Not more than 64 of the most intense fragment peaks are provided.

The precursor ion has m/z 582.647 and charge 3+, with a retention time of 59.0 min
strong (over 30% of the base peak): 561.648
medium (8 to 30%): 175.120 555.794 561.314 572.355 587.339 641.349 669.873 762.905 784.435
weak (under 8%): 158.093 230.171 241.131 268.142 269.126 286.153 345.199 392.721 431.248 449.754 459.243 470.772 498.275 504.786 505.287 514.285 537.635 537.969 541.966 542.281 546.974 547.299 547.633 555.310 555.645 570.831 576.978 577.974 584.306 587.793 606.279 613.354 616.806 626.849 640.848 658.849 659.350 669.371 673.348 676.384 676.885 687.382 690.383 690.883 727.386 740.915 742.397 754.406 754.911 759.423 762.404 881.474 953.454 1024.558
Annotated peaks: 175.12 -> y1 +R, 572.36 -> y5, 687.38 -> y6 +D, 784.44 -> y7 +P, 392.72 -> y7++, 470.77 -> y8++ +R, 570.83 -> y10++ +VT, 345.20 -> b1 +(+229.16)-D, 459.24 -> b2 +N, 606.28 -> b3 +M(+15.99), 587.79 -> b8++, 158.09 -> y1-NH3, 286.15 -> y2-NH3, 669.37 -> y6-H2O, 1024.56 -> y9-NH3, 542.28 -> b3-CH4SO, 641.35 -> b4-CH4SO, 742.40 -> b5-CH4SO, 431.25 -> a2, 561.31 -> p-CH4SO+++, 230.17 -> cleaved tag
Proposed sequence: (+229.16)-DNM(+15.99)VTRPDGLVQR (prob. 0.99)
Mods: a TMT 6/10/11-plex tag on the N-terminus and oxidation on M3
Chemical formula: C69[13C]4H125N22[15N]O24S
Monoisotopic mass: 1744.9093 Da
Explained intensity: 38%
Backbone bonds with an ion: 8 of 12
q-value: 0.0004
Protein: Protein translocase subunit SecA (secA, Q24MT3)
Protein positions: 186-198
Neutral mass: 1744.919 Da
Stretches of unproven order: V4-T5, G9-Q12

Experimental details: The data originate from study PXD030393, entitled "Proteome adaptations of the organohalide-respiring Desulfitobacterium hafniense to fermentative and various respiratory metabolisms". Organism(s): Desulfitobacterium hafniense DCB-2. Recorded for this sample: strain: DCB-2; material: cells; extract: OFF-Gel peptide fraction; fraction: 06. Proteins were digested with trypsin. Instrument = Orbitrap Fusion Lumos; fragmentation = HCD.